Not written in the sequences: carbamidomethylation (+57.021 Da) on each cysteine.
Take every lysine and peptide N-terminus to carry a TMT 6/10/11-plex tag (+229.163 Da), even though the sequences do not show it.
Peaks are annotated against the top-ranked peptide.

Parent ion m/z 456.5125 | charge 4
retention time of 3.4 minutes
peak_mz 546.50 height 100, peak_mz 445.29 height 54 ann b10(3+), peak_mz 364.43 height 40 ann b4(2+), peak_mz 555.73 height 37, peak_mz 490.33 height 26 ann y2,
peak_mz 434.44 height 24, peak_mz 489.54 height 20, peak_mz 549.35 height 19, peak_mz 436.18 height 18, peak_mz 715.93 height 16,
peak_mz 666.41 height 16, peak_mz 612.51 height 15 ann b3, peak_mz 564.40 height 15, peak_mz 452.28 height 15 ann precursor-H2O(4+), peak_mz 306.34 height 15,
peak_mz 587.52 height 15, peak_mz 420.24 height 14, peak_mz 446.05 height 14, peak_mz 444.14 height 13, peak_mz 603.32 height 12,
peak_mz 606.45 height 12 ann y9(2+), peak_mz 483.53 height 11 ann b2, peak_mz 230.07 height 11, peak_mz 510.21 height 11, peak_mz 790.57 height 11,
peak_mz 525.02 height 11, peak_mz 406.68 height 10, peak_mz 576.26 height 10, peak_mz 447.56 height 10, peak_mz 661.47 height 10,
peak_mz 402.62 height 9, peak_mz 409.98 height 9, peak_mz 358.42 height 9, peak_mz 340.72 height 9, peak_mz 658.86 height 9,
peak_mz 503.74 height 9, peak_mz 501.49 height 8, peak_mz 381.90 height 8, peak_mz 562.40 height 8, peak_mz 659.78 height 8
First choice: RPEDRPAGPQNK
Est. probability: 0.90
Other candidates: none in contention
PTMs: only the fixed ones | Precursor mass error: -0.3 ppm | Share of listed intensity explained: 25% | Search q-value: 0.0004 | Measured neutral mass: 1822.021 Da

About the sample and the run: Species of origin: Homo sapiens. For digestion, trypsin was used. Instrument used: Orbitrap Fusion. Fragmentation used: CID. Fragment tolerance: 0.5 m/z.